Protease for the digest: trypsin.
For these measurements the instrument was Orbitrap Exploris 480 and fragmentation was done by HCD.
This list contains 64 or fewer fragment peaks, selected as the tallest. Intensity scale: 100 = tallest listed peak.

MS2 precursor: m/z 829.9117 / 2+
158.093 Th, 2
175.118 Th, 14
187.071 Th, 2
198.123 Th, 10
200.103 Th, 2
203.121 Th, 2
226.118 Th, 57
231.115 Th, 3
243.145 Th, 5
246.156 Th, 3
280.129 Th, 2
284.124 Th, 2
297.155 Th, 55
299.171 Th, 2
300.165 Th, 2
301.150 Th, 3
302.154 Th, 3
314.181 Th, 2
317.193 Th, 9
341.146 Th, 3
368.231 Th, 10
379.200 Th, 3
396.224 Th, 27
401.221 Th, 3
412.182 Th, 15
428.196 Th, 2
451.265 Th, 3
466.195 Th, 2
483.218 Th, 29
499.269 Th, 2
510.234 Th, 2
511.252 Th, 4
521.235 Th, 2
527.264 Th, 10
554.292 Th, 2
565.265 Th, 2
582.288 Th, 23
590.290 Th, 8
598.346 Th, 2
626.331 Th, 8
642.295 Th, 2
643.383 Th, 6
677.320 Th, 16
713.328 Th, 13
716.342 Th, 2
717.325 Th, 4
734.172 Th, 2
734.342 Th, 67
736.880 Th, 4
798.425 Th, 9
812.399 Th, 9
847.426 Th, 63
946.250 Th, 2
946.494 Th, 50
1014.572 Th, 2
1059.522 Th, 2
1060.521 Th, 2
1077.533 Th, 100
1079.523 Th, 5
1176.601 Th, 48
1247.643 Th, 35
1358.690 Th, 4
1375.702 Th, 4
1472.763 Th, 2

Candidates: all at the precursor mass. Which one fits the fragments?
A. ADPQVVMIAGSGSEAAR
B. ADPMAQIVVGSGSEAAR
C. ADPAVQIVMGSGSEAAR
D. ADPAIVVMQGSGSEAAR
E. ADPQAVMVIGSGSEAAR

The answer is E.

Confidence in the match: high
Labelled peaks:
1077.533 → y11
734.342 → y8
847.426 → y9
226.118 → internal-PQ
297.155 → internal-PQA
946.494 → y10
1176.601 → y12
1247.643 → y13
483.218 → b5
396.224 → internal-PQAV
582.288 → b6
677.320 → y7
412.182 → b4
175.118 → y1
713.328 → b7
527.264 → internal-PQAVM
198.123 → internal-PQ-CO
317.193 → y3
812.399 → b8
590.290 → y6
626.331 → internal-PQAVMV
1375.702 → y14
736.880 → y15++
302.154 → internal-AVM
341.146 → internal-DPQ
246.156 → y2
231.115 → internal-VM
401.221 → internal-AVMV
299.171 → internal-QAV
200.103 → internal-QA
565.265 → b6-NH3
466.195 → b5-NH3
1060.521 → y11-H2O M+1
203.121 → internal-VM-CO
187.071 → b2
284.124 → b3
158.093 → y1-NH3
1472.763 → y15
1059.522 → y11-H2O
554.292 → a6
300.165 → y3-NH3